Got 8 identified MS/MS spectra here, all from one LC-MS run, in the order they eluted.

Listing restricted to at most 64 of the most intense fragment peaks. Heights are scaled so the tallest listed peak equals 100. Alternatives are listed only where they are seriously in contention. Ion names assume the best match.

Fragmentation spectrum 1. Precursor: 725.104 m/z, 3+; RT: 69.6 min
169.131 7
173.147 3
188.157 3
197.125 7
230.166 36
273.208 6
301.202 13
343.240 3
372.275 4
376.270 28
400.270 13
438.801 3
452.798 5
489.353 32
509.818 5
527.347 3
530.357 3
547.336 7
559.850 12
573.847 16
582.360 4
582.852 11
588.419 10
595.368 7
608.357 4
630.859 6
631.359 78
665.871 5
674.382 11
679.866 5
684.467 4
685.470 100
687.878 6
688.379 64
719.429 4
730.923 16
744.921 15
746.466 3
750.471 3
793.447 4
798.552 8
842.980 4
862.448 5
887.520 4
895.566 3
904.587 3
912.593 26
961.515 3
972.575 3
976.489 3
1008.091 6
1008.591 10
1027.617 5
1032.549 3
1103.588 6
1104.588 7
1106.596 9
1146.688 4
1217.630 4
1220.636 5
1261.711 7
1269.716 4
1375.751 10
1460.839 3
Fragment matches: y(1) +K(tmt) = 376.270 | y(2) +L = 489.353 | y(3) +V = 588.419 | y(4) +P = 685.470 | y(4)²⁺ = 343.240 | y(5) +I = 798.552 | y(6) +N = 912.593 | y(7) +D = 1027.617 | y(10) +GGQ = 1269.716 | y(12)²⁺ +FK(tmt) = 887.520 | b(1) +(tmt)-A = 301.202 | b(2) +V = 400.270 | b(3) +F = 547.336 | b(4) +K(tmt) = 904.587 | b(4)²⁺ = 452.798 | b(6)²⁺ +GG = 509.818 | b(7) +Q = 1146.688 | b(7)²⁺ = 573.847 | b(8) +D = 1261.711 | b(8)²⁺ = 631.359 | b(9) +N = 1375.751 | b(9)²⁺ = 688.379 | b(10)²⁺ +I = 744.921 | b(11)²⁺ +P = 793.447 | b(12)²⁺ +V = 842.980 | y(6)-NH3 = 895.566 | b(9)-NH3²⁺ = 679.866 | a(1) = 273.208 | a(2) = 372.275 | parent-NH3³⁺ = 719.429 | int PV-CO = 169.131 | int PV = 197.125 | cleaved tag = 230.166
Likeliest peptide: (tmt)-AVFK(tmt)GGQDNIPVLK(tmt)
ID confidence: almost certain
Other candidates: none in contention
Bonds covered: 12 of 13; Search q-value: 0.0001; Neutral mass: 2172.290 Da

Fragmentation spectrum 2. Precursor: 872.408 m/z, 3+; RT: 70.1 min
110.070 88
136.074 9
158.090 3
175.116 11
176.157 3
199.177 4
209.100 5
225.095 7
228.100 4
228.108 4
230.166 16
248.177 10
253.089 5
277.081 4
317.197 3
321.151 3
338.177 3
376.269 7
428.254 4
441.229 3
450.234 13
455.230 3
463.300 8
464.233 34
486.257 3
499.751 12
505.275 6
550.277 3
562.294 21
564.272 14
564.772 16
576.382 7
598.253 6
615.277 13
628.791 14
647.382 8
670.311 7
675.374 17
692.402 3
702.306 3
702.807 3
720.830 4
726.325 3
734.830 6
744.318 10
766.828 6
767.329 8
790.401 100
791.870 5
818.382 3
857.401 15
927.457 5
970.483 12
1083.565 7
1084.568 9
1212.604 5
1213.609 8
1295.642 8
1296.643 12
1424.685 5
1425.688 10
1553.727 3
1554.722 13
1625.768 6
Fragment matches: y(1) +R = 175.116 | y(2) +Y = 338.177 | y(4) +NY = 615.277 | y(5) +E = 744.318 | y(6) +L = 857.401 | y(7) +L = 970.483 | y(8) +L = 1083.565 | y(9) +E = 1212.604 | b(1) +(tmt)-S = 317.197 | b(3) +ST = 505.275 | b(4) +G = 562.294 | b(5) +I = 675.374 | b(6) +D = 790.401 | b(7) +H = 927.457 | b(7)²⁺ = 464.233 | b(8)²⁺ +A = 499.751 | b(9)²⁺ +E = 564.272 | b(10)²⁺ +E = 628.791 | b(11)²⁺ +M(ox) = 702.306 | b(12)²⁺ +E = 766.828 | y(1)-NH3 = 158.090 | y(2)-NH3 = 321.151 | y(4)-NH3 = 598.253 | y(10)-CH4SO = 1295.642 | y(11)-CH4SO = 1424.685 | y(12)-CH4SO = 1553.727 | b(7)-H2O²⁺ = 455.230 | a(5) = 647.382 | int HA = 209.100 | int DH-CO = 225.095 | int DH = 253.089 | int EM(ox) = 277.081 | imm(H) = 110.070 | imm(Y) = 136.074 | cleaved tag = 230.166 | b(9)²⁺ iso1 = 564.772 | b(11)²⁺ iso1 = 702.807 | b(12)²⁺ iso1 = 767.329 | y(8) iso1 = 1084.568 | y(10)-CH4SO iso1 = 1296.643
Likeliest peptide: (tmt)-SSTGIDHAEEM(ox)ELLLENYYR
ID confidence: almost certain
Other candidates: none in contention
Bonds covered: 17 of 19; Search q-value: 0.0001; Neutral mass: 2614.202 Da

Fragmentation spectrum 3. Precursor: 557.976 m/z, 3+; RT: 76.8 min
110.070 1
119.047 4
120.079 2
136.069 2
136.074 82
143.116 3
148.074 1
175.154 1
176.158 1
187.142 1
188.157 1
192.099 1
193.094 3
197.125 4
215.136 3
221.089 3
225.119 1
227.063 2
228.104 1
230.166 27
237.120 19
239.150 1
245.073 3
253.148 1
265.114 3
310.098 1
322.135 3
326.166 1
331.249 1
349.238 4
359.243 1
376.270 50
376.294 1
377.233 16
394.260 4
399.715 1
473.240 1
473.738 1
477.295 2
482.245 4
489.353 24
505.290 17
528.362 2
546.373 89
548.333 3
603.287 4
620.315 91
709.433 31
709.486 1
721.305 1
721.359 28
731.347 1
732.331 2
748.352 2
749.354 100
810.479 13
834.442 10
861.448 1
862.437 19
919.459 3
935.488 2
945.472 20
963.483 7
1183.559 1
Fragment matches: y(1) +K(tmt) = 376.270 | y(2) +L = 489.353 | y(3) +G = 546.373 | y(4) +Y = 709.433 | y(5) +T = 810.479 | b(1) +(tmt)-F = 377.233 | b(2) +Q = 505.290 | b(3) +D = 620.315 | b(4) +E = 749.354 | b(5) +I = 862.437 | b(6) +T = 963.483 | b(8) +YG = 1183.559 | y(1)-NH3 = 359.243 | y(3)-H2O = 528.362 | b(3)-NH3 = 603.287 | b(4)-H2O = 731.347 | b(4)-NH3 = 732.331 | b(6)-H2O = 945.472 | a(1) = 349.238 | a(2) = 477.295 | a(4) = 721.359 | a(5) = 834.442 | a(6) = 935.488 | int IT-CO = 187.142 | int YG-CO = 193.094 | int IT-H2O = 197.125 | int IT = 215.136 | int YG = 221.089 | int DE-H2O = 227.063 | int TY-CO = 237.120 | int DE = 245.073 | int TY = 265.114 | int TYG = 322.135 | imm(F) = 120.079 | imm(Y) = 136.074 | cleaved tag = 230.166
Likeliest peptide: (tmt)-FQDEITYGLK(tmt)
ID confidence: almost certain
Other candidates: none in contention
Bonds covered: 9 of 9; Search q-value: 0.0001; Neutral mass: 1670.906 Da

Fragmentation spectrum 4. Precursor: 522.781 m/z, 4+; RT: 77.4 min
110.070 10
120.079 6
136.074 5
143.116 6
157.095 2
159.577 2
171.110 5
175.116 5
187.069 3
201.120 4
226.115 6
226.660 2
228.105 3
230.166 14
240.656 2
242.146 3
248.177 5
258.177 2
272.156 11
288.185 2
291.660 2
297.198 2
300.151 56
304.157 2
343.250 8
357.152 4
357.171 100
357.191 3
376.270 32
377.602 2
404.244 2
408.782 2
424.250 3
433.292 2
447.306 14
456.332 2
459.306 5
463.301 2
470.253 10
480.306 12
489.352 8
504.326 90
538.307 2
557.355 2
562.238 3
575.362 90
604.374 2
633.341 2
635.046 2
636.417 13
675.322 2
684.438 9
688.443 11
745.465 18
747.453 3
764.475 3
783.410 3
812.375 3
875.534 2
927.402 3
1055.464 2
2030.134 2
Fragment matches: y(1) +R = 175.116 | y(2) +E = 304.157 | y(4) +EE = 562.238 | y(5) +L = 675.322 | y(6) +H = 812.375 | y(7) +D = 927.402 | y(8) +Q = 1055.464 | b(1) +(tmt)-L = 343.250 | b(2) +H = 480.306 | b(2)²⁺ = 240.656 | b(3)²⁺ +I = 297.198 | b(5)²⁺ +VD = 404.244 | imm(H) = 110.070 | cleaved tag = 230.166
Likeliest peptide: (tmt)-LHIVDLLQDHLEEER
ID confidence: highly likely
Other candidates: none in contention
Bonds covered: 11 of 14; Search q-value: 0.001; Neutral mass: 2087.095 Da

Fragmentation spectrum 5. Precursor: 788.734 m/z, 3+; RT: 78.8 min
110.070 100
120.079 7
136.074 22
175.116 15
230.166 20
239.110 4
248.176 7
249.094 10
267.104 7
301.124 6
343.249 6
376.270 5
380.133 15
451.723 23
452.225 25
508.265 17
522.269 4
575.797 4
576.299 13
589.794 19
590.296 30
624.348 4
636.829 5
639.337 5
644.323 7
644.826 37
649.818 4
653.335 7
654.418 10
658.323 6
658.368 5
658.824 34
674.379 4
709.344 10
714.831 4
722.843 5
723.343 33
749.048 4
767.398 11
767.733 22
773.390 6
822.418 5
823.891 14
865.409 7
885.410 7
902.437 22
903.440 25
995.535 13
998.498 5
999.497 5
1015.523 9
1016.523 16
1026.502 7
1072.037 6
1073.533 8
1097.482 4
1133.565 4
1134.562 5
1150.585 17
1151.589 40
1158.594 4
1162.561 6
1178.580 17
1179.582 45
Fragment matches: y(1) +R = 175.116 | b(1) +(tmt)-I = 343.249 | b(3) +WE = 658.368 | b(4) +D = 773.390 | b(6)²⁺ +RN = 522.269 | b(8)²⁺ +VY = 653.335 | b(11)²⁺ +PED = 823.891 | y(6)-CH4SO = 654.418 | y(9)-CH4SO = 995.535 | y(10)-CH4SO = 1158.594 | y(12)-H2O²⁺ = 709.344 | b(6)-NH3 = 1026.502 | b(8)-H2O²⁺ = 644.323 | b(8)-NH3²⁺ = 644.826 | parent-CH4SO³⁺ = 767.398 | imm(Y) = 136.074 | cleaved tag = 230.166 | parent-CH4SO³⁺ iso1 = 767.733
Likeliest peptide: (tmt)-IWEDRNVYPEDM(ox)IVALR
ID confidence: highly likely
Other candidates: none in contention
Bonds covered: 7 of 16; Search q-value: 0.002; Neutral mass: 2363.180 Da

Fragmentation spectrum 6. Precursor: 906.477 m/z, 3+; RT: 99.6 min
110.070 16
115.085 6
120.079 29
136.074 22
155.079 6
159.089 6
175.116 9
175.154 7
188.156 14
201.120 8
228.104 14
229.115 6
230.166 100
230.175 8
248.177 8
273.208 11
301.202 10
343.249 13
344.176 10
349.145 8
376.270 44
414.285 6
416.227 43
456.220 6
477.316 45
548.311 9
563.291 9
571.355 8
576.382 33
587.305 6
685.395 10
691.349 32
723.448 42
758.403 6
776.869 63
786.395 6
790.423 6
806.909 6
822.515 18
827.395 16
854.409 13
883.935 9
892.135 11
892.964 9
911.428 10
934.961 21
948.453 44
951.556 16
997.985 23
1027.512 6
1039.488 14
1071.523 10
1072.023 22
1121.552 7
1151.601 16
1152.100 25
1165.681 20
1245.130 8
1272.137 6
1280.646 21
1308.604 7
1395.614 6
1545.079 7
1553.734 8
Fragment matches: y(1) +K(tmt) = 376.270 | y(2) +T = 477.316 | y(3) +V = 576.382 | y(4) +F = 723.448 | y(5) +V = 822.515 | y(6) +E = 951.556 | y(8) +TI = 1165.681 | y(17)²⁺ = 1151.601 | b(1) +(tmt)-A = 301.202 | b(2) +D = 416.227 | b(3) +F = 563.291 | b(4) +Q = 691.349 | b(5) +Y = 854.409 | b(6) +G = 911.428 | b(7) +Q = 1039.488 | b(11)²⁺ = 776.869 | b(12)²⁺ +T = 827.395 | b(13)²⁺ +I = 883.935 | b(14)²⁺ +E = 948.453 | b(15)²⁺ +V = 997.985 | b(16)²⁺ +F = 1071.523 | a(1) = 273.208 | int VT = 201.120 | int LD = 229.115 | int TIE = 344.176 | int QYG = 349.145 | imm(F) = 120.079 | imm(Y) = 136.074 | cleaved tag = 230.166 | b(16)²⁺ iso1 = 1072.023 | y(17)²⁺ iso1 = 1152.100
Likeliest peptide: (tmt)-ADFQYGQRELDTIEVFVTK(tmt)
ID confidence: almost certain
Other candidates: none in contention
Bonds covered: 15 of 18; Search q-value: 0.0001; Neutral mass: 2716.409 Da

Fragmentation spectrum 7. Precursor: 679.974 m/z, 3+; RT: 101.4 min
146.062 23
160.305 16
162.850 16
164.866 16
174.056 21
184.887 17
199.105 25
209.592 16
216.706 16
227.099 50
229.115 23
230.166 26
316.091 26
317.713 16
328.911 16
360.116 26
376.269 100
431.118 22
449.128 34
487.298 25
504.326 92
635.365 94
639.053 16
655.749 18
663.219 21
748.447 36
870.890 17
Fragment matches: y(1) +K(tmt) = 376.269 | y(2) +Q = 504.326 | y(3) +M = 635.365 | y(4) +L = 748.447 | b(1) +(ac)-M = 174.056 | b(3) +EG = 360.116 | y(2)-NH3 = 487.298 | a(1) = 146.062 | int PE-CO = 199.105 | int PE = 227.099 | int DL = 229.115 | int EGM(ox)D = 449.128 | cleaved tag = 230.166
Likeliest peptide: (ac)-MEGM(ox)DVDLDPELMQK(tmt)
ID confidence: highly likely
Other candidates: none in contention
Bonds covered: 6 of 14; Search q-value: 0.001; Neutral mass: 2036.900 Da

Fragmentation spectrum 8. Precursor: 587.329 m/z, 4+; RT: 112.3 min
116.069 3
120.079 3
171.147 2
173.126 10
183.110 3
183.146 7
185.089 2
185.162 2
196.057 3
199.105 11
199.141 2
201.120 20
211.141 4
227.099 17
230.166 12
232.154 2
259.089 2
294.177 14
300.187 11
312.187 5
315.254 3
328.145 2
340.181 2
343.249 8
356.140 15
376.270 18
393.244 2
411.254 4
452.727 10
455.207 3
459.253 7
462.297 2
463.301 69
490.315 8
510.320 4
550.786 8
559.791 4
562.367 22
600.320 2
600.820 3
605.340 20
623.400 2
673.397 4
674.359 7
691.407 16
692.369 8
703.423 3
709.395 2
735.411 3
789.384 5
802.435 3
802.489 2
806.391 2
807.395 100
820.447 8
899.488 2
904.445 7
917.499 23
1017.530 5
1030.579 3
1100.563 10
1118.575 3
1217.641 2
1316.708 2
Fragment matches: y(1) +K(tmt) = 376.270 | y(2) +S = 463.301 | y(2)²⁺ = 232.154 | y(3) +V = 562.367 | y(4) +E = 691.407 | y(5) +E = 820.447 | y(6) +P = 917.499 | y(6)²⁺ = 459.253 | y(7) +L = 1030.579 | b(1) +(tmt)-L = 343.249 | b(2) +F = 490.315 | b(3) +D = 605.340 | b(4) +S = 692.369 | b(5) +D = 807.395 | b(6) +P = 904.445 | b(7) +I = 1017.530 | b(8) +T = 1118.575 | b(9) +V = 1217.641 | b(10) +V = 1316.708 | y(4)-H2O = 673.397 | y(5)-H2O = 802.435 | y(6)-H2O = 899.488 | b(4)-H2O = 674.359 | b(5)-H2O = 789.384 | b(8)-H2O = 1100.563 | a(1) = 315.254 | int VV-CO = 171.147 | int TV-CO = 173.126 | int TV-H2O = 183.110 | int PI-CO = 183.146 | int PE-CO = 199.105 | int VV = 199.141 | int TV = 201.120 | int PI = 211.141 | int PE = 227.099 | int EE = 259.089 | int PIT-H2O = 294.177 | int TVV = 300.187 | int PIT = 312.187 | int LPE = 340.181 | int PEE = 356.140 | int PITV = 411.254 | int PEEV = 455.207 | int PITVV = 510.320 | int PITVVL = 623.400 | imm(F) = 120.079 | cleaved tag = 230.166
Likeliest peptide: (tmt)-LFDSDPITVVLPEEVSK(tmt)
ID confidence: almost certain
Other candidates: none in contention
Bonds covered: 16 of 16; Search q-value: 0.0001; Neutral mass: 2345.287 Da

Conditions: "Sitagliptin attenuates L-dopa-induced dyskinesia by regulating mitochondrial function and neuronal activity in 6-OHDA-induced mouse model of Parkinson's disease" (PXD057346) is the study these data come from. The biological material was derived from Mus musculus. The sample: run type: fraction series; material: striatum; mixed conditions: vehicle + L-dopa and sitagliptin + L-dopa; fraction: fraction 01. Digestion: trypsin. Precursors were fragmented using HCD; instrument: Orbitrap Exploris 240.